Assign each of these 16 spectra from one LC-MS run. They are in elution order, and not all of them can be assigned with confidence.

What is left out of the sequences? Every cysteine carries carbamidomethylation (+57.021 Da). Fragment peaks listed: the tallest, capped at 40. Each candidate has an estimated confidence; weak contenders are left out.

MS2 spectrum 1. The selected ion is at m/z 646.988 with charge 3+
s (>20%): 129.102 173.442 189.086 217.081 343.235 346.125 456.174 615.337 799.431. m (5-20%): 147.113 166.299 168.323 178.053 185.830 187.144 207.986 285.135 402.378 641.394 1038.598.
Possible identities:
1. SEEVPNEDPTAQAQVPVK via the M+1 peak, 90%
Share of listed intensity explained: 45% | Taxon: Mus musculus
Ions assigned: 456.174 -> internal PNED, 217.081 -> b2, 129.102 -> y1-H2O, 346.125 -> b3, 189.086 -> a2, 343.235 -> y3, 1038.598 -> y10, 641.394 -> y6, 147.113 -> y1

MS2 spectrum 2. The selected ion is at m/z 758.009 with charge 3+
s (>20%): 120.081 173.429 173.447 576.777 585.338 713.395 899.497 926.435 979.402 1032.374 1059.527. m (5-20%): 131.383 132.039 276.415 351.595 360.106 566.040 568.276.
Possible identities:
1. PGHWEQDESFCSVQPELAR, 90%
Share of listed intensity explained: 47% | Taxon: Mus musculus
Ions assigned: 585.338 -> y5, 713.395 -> y6, 899.497 -> y8, 120.081 -> imm(F), 1059.527 -> y9, 979.402 -> b8

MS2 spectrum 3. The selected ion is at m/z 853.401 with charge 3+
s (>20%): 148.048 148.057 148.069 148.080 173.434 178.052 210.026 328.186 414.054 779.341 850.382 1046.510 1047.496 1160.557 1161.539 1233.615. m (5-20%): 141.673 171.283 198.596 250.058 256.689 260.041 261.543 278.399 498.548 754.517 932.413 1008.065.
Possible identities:
1. VDIIATQQNDGN(+0.98)QGGPVAGCVNSSR, 20%
2. VDIIATQQN(+0.98)DGNQGGPVAGCVNSSR, 20%
3. VDIIATQQNDGNQ(+0.98)GGPVAGCVNSSR, 5%
4. VDIIATQ(+0.98)QNDGNQGGPVAGCVNSSR, 5%
Ions assigned under the best match: 779.341 -> y7, 850.382 -> y8, 328.186 -> b3, 1046.510 -> y10, 1160.557 -> y12, 932.413 -> y9-NH3

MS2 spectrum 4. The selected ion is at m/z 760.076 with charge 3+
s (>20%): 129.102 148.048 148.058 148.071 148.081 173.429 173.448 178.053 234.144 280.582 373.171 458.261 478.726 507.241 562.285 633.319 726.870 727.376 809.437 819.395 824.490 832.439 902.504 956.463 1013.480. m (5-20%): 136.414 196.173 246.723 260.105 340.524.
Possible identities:
1. DSLGLKPLPAATVGHWAAEQSK via the M+2 peak, 90%
Share of listed intensity explained: 47% | Taxon: Mus musculus
Ions assigned: 373.171 -> b4, 129.102 -> y1-H2O, 727.376 -> y14++ isotope, 726.870 -> y14++, 819.395 -> y7, 1013.480 -> y9, 824.490 -> b8, 234.144 -> y2, 633.319 -> y6, 507.241 -> y9++, 956.463 -> y8, 478.726 -> y8++, 562.285 -> y5

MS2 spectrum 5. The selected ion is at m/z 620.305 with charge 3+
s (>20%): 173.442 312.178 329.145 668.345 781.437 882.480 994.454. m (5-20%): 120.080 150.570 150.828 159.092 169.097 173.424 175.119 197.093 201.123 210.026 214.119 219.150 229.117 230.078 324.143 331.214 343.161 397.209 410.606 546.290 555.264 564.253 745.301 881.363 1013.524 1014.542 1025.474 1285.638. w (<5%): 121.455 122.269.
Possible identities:
1. VNDLMGTNMTILQDHR via the M+1 peak, 99%
Share of listed intensity explained: 48% | Taxon: Mus musculus
Ions assigned: 312.178 -> y2, 882.480 -> y7, 668.345 -> y5, 781.437 -> y6, 329.145 -> b3, 555.264 -> y4, 214.119 -> b2, 1013.524 -> y8, 1285.638 -> y11, 343.161 -> internal NDL, 175.119 -> y1, 230.078 -> internal ND, 197.093 -> b2-NH3, 201.123 -> internal DL-CO, 229.117 -> internal DL

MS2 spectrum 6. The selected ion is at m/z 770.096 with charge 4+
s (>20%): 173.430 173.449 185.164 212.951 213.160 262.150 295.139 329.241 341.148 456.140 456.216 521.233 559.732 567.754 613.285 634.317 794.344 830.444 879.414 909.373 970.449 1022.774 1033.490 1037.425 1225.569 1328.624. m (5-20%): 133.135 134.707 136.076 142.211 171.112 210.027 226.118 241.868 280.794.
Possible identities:
1. NPTMPDCELLEHHSLPAPQDCLGSDSR via the M+1 peak, 90%
Share of listed intensity explained: 34% | Taxon: Mus musculus
Ions assigned: 521.233 -> y5, 909.373 -> y8, 262.150 -> y2, 567.754 -> y10++, 634.317 -> y6, 794.344 -> y7, 295.139 -> b3-H2O, 341.148 -> internal PQD, 1037.425 -> y9

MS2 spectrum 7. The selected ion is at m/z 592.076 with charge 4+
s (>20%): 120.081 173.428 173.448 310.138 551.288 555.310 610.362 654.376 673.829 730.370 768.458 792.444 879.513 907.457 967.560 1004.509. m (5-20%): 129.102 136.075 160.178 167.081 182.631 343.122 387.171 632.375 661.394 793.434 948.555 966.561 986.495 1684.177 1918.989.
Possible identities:
1. RPGMLVPKPSISPPDMSNLSIK via the M+1 peak, 90%
Share of listed intensity explained: 48% | Taxon: Mus musculus
Ions assigned: 654.376 -> b6, 551.288 -> y10++, 1004.509 -> y9, 555.310 -> b5, 907.457 -> y8, 610.362 -> internal PKPSIS, 792.444 -> y7, 879.513 -> b8, 632.375 -> b12++, 986.495 -> y9-H2O, 661.394 -> y6, 129.102 -> y1-H2O

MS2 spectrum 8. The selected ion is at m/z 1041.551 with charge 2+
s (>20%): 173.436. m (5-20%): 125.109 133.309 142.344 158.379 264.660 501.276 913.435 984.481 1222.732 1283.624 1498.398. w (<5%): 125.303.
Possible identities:
1. LLNTGISVVEAAPEGEPGATR via the M+1 peak, 60%
Ions assigned: 913.435 -> y9, 501.276 -> y5, 1283.624 -> y13, 984.481 -> y10

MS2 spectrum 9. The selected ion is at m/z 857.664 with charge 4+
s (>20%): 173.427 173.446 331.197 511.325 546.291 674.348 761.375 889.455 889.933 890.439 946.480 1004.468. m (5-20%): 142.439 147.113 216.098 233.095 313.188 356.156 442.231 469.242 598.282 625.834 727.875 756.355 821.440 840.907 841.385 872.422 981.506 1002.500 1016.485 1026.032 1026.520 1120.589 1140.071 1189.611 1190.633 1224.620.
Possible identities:
1. EMPGSNIESSPEVEERPAVLSALDQSQSQPSK via the M+1 peak, 55%
Ions assigned: 331.197 -> y3, 1004.468 -> y9, 761.375 -> y7, 546.291 -> y5, 674.348 -> y6, 889.455 -> y8, 356.156 -> internal PGSN, 598.282 -> internal PGSNIE, 1026.520 -> y19-H2O++, 1189.611 -> y22-NH3++, 147.113 -> y1, 442.231 -> y4-NH3, 872.422 -> y8-NH3, 233.095 -> a2, 469.242 -> internal PGSNI, 216.098 -> internal QS, 313.188 -> y3-H2O

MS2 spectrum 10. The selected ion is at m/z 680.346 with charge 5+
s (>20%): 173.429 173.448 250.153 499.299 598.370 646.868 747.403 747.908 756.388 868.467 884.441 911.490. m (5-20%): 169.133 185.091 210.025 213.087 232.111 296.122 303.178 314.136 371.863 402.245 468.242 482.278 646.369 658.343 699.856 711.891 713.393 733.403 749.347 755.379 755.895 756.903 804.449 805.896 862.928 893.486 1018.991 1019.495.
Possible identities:
1. TSTTLCVPDPVFNSEHHHSLLLPTDVPVQR via the M+1 peak, 60%
Ions assigned: 499.299 -> y4, 911.490 -> y8, 250.153 -> y4++, 598.370 -> y5, 713.393 -> y6, 314.136 -> internal PTD, 402.245 -> y3, 893.486 -> y8-H2O, 482.278 -> y4-NH3, 303.178 -> y2, 296.122 -> internal PTD-H2O

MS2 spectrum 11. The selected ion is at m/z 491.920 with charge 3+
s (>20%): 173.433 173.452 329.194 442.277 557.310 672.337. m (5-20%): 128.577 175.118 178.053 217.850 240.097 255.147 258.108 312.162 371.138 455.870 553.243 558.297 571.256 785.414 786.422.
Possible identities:
1. EQMVTVIDDLGPR via the M+1 peak, 99%
Share of listed intensity explained: 61% | Taxon: Mus musculus
Ions assigned: 672.337 -> y6, 442.277 -> y4, 557.310 -> y5, 329.194 -> y3, 258.108 -> b2, 571.256 -> b5-H2O, 786.422 -> y7 isotope, 785.414 -> y7, 255.147 -> y2-NH3, 371.138 -> b3-H2O, 175.118 -> y1, 312.162 -> y3-NH3, 240.097 -> b2-H2O

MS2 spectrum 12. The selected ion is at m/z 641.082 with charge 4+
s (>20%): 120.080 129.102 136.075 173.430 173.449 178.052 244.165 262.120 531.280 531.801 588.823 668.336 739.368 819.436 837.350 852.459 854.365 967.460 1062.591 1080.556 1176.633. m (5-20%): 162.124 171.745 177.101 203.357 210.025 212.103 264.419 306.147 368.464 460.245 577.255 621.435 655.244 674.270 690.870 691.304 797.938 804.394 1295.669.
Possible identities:
1. AKFDN(+0.98)NYLITGFNPILAHASEPK, 80%
2. AKFDNN(+0.98)YLITGFNPILAHASEPK, 10%
These differ only in where the modification sits.
Taxon: Mus musculus
Ions assigned under the best match: 1062.591 -> y10, 854.365 -> b7, 852.459 -> y8, 739.368 -> y7, 136.075 -> imm(Y), 120.080 -> imm(F), 531.801 -> y10++, 967.460 -> b8, 668.336 -> y6, 1176.633 -> y11, 244.165 -> y2, 837.350 -> b7-NH3, 129.102 -> y1-H2O, 531.280 -> y5, 588.823 -> y11++, 1080.556 -> b9, 262.120 -> internal FN, 691.304 -> b6, 306.147 -> internal TGF, 690.870 -> y13++, 577.255 -> b5, 460.245 -> y4, 797.938 -> y15++, 674.270 -> b6-NH3, 212.103 -> internal NP

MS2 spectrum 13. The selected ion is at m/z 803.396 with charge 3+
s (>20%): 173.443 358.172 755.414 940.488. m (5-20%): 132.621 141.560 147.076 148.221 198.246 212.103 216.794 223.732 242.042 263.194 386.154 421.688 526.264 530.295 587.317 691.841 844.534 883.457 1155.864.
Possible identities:
1. CYITLAQALGMNMGGAPAGPAGTGK via the M+1 peak, 60%
Ions assigned: 755.414 -> y9, 940.488 -> y12, 587.317 -> y7, 530.295 -> y6

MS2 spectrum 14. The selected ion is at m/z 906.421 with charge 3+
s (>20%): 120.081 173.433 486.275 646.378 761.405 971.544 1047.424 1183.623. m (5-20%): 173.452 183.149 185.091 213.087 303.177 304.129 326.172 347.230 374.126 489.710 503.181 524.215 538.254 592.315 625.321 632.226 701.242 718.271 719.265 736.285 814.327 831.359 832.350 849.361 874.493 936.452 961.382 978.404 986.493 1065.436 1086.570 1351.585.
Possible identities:
1. QFDEESLESFSSM(+15.99)PDPIDPTTVTK via the M+1 peak, 90%
Share of listed intensity explained: 76% | Taxon: Mus musculus
Ions assigned: 1183.623 -> y11, 646.378 -> y6, 971.544 -> y9, 120.081 -> imm(F), 486.275 -> y9++, 761.405 -> y7, 1047.424 -> b9-H2O, 978.404 -> b8, 213.087 -> internal PD, 538.254 -> internal PDPID, 1065.436 -> b9, 849.361 -> b7, 592.315 -> y11++, 326.172 -> internal DPI, 736.285 -> b6, 1086.570 -> y10, 718.271 -> b6-H2O, 831.359 -> b7-H2O, 874.493 -> y8, 185.091 -> internal PD-CO, 632.226 -> b5-NH3, 347.230 -> y3, 503.181 -> b4-NH3, 625.321 -> internal PIDPTT, 961.382 -> b8-NH3

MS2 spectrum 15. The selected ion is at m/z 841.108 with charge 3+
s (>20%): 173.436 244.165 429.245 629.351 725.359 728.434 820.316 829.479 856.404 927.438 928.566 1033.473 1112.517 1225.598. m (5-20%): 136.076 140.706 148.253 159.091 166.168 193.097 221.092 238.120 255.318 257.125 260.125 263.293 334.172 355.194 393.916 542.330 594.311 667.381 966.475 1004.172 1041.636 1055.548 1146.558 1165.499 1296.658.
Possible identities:
1. SATLQQPLGSIQALGQAMSSAAAYR via the M+1 peak, 90%
Share of listed intensity explained: 26% | Taxon: Mus musculus
Ions assigned: 1112.517 -> y11, 856.404 -> y8, 927.438 -> y9, 725.359 -> y7, 1225.598 -> y12, 260.125 -> b3, 257.125 -> internal GQA, 136.076 -> imm(Y)

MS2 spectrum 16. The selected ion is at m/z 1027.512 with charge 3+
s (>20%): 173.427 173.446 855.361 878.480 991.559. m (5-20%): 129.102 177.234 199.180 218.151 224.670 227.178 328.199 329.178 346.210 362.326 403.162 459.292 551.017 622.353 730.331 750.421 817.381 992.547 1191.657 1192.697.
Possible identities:
1. LLMENESLEQQNAEMQSLLQQYLQAK via the M+1 peak, 90%
Share of listed intensity explained: 48% | Taxon: Mus musculus
Ions assigned: 991.559 -> y8, 878.480 -> y7, 1191.657 -> y10, 218.151 -> y2, 459.292 -> y4, 622.353 -> y5, 346.210 -> y3, 329.178 -> y3-NH3, 199.180 -> a2, 328.199 -> y3-H2O, 817.381 -> b7, 750.421 -> y6, 730.331 -> b6, 227.178 -> b2, 129.102 -> y1-H2O

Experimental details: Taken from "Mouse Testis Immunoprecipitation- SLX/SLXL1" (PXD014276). Organism of origin: Mus musculus. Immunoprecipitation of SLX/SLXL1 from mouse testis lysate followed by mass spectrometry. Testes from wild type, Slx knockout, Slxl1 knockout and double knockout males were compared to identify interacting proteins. The sample: material: testis lysate; treatment: SLX/SLXL1 antibody immunoprecipitation. The protease used was trypsin. Ions fragmented via HCD.